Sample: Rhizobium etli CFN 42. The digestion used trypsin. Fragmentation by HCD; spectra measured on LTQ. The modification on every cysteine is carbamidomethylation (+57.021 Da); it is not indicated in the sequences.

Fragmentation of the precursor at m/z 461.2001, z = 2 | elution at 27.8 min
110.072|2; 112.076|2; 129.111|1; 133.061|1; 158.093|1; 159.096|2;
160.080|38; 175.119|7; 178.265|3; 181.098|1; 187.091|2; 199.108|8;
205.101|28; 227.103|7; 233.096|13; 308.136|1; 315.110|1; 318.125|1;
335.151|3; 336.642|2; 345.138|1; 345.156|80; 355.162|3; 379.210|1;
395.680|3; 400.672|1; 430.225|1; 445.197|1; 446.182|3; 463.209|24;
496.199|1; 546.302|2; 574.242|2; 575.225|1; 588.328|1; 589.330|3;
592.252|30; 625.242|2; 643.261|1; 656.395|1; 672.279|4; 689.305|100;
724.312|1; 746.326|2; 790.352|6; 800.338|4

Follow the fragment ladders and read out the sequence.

Converting the precursor at m/z 461.2001 (2+) to neutral mass gives 920.386 Da.

The y ions, taken from the C-terminus, build up from water plus a proton (19.018):
y1 175.119: +156.101 = R
y2 335.151: +160.032 = C(+57.02)
y3 463.209: +128.058 = Q
y4 592.252: +129.043 = E
y5 689.305: +97.053 = P
y6 790.352: +101.047 = T
MH+ - last y ion: 131.04 = M

So the match is MTPEQCR, and its mass works out to 920.384 Da.

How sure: 0.99
Explained peaks:
* 158.093 = y1-NH3
* 175.119 = y1
* 181.098 = internal-TP-H2O
* 199.108 = internal-TP
* 205.101 = a2
* 227.103 = internal-PE
* 233.096 = b2
* 318.125 = y2-NH3
* 335.151 = y2
* 336.642 = y5-NH3++
* 345.156 = y5++
* 355.162 = internal-PEQ
* 395.680 = y6++
* 445.197 = y3-H2O
* 446.182 = y3-NH3
* 463.209 = y3
* 574.242 = y4-H2O
* 575.225 = y4-NH3
* 592.252 = y4
* 672.279 = y5-NH3
* 689.305 = y5
* 790.352 = y6